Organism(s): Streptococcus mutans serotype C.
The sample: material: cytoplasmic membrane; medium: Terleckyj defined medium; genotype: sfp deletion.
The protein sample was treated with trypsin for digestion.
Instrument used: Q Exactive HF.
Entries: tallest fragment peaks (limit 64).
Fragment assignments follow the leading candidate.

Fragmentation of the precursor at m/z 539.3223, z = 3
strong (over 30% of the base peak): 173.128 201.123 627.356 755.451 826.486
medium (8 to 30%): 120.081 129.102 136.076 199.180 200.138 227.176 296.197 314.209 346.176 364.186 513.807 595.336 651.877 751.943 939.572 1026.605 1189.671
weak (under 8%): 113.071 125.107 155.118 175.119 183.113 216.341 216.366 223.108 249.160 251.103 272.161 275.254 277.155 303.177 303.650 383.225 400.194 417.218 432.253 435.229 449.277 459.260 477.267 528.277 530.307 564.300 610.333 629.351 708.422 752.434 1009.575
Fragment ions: 175.119 y1 +R, 303.177 y2 +Q, 417.218 y3 +N, 530.307 y4 +L, 627.356 y5 +P, 755.451 y6 +K, 826.486 y7 +A, 939.572 y8 +L, 1026.605 y9 +S, 513.807 y9++, 1189.671 y10 +Y, 595.336 y10++, 651.877 y11++ +L, 708.422 y12++ +L, 751.943 y13++ +S, 201.123 b2 +LS, 314.209 b3 +L, 400.194 y3-NH3, 610.333 y5-NH3, 1009.575 y9-NH3, 183.113 b2-H2O, 296.197 b3-H2O, 173.128 a2, 199.180 int. LL-CO, 200.138 int. AK, 223.108 int. YS-CO, 227.176 int. LL, 249.160 int. LY-CO, 251.103 int. YS, 272.161 int. SLA, 277.155 int. LY, 346.176 int. LYS-H2O, 364.186 int. LYS, 477.267 int. SLLY, 136.076 imm. Y
Interpretation: LSLLYSLAKPLNQR (almost certain)
Modifications: none; Monoisotopic mass: 1614.9457 Da; Matched intensity: 87%; Cleavages seen: 13 of 13; Source protein: Glucosyltransferase-SI (gtfC, P13470); Species: Streptococcus mutans; Measured neutral mass: 1614.945 Da; Residues the ladder does not order: none